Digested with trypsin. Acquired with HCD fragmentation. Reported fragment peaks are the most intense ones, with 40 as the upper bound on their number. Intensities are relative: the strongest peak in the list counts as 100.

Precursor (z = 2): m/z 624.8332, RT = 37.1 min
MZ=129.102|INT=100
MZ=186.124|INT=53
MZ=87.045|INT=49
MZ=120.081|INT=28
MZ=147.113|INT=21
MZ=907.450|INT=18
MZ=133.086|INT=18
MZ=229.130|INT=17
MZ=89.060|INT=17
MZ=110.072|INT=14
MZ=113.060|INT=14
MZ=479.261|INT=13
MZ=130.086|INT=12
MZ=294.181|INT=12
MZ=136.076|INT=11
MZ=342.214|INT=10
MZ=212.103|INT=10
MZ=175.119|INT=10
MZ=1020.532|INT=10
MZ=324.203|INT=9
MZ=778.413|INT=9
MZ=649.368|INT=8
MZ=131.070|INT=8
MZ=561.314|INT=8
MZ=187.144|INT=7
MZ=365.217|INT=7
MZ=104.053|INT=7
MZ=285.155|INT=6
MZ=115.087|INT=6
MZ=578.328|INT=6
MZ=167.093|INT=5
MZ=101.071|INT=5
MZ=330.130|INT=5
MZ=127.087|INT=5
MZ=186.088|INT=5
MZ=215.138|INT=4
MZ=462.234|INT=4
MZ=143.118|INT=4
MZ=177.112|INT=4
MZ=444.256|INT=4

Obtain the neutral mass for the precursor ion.
Result 1247.652 Da; calc: (m/z − 1.00728) × 2.

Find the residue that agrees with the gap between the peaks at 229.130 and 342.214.
The step is 113.084; leucine or isoleucine (L/I) has residue mass 113.084 and matches it.

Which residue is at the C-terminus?
The residue is lysine (K).

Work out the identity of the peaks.
  147.113 y_1 +K
  294.181 y_2 +F
  365.217 y_3 +A
  479.261 y_4 +N
  578.328 y_5 +V
  649.368 y_6 +A
  778.413 y_7 +E
  907.450 y_8 +E
  1020.532 y_9 +I
  229.130 b_2 +[Carbamyl]-GK
  342.214 b_3 +I
  129.102 y_1-H2O
  130.086 y_1-NH3
  462.234 y_4-NH3
  212.103 b_2-NH3
  324.203 b_3-H2O
  285.155 int(AVN)
  330.130 int(EEA)
  120.081 immonium F

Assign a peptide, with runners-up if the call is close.
* [Carbamyl]-GKIEEAVNAFK: 0.99